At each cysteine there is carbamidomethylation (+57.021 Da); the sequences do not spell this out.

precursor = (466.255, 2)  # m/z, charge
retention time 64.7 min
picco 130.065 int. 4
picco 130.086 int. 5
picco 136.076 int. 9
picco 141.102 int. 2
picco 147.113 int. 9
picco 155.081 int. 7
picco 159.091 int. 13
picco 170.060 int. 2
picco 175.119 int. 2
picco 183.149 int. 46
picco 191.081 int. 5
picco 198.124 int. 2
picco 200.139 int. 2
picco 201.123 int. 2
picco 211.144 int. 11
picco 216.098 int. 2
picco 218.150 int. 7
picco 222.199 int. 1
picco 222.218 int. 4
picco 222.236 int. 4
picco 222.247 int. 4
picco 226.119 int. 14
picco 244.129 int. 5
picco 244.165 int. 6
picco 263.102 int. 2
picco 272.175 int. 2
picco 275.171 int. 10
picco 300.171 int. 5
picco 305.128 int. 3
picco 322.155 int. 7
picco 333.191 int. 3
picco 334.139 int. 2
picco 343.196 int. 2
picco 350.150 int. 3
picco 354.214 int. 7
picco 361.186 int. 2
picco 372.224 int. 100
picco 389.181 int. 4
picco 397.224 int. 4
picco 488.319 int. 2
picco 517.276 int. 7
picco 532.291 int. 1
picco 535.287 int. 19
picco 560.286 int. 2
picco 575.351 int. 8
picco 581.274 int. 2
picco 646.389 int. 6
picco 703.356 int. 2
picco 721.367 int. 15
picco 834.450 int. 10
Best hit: PLWYPGAK
Match probability: 99%
Formula: C47H66N10O10 | Matched intensity: 80% | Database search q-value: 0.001 | Source protein: Chlorophyll a-b binding protein, chloroplastic (KK1_024397, A0A151SGA6) | Residues: 50-57 | Measured neutral mass: 930.495 Da | Stretches of unproven order: none
Fragment assignments: 147.113 is y(1); 218.150 is y(2); 275.171 is y(3); 372.224 is y(4); 535.287 is y(5); 721.367 is y(6); 361.186 is y(6)²⁺; 834.450 is y(7); 211.144 is b(2); 397.224 is b(3); 560.286 is b(4); 130.086 is y(1)-NH3; 200.139 is y(2)-H2O; 201.123 is y(2)-NH3; 354.214 is y(4)-H2O; 183.149 is a(2); 532.291 is a(4); 155.081 is internal PG; 226.119 is internal PGA; 272.175 is internal LW-CO; 300.171 is internal LW; 322.155 is internal WY-CO; 350.150 is internal WY; 389.181 is internal YPGA; 136.076 is Y immonium; 159.091 is W immonium

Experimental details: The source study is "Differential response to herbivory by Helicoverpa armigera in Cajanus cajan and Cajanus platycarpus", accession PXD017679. The sample material stems from Cajanus cajan. The sample: material: leaf. Protein cleavage by trypsin. Spectrometer: Q Exactive HF.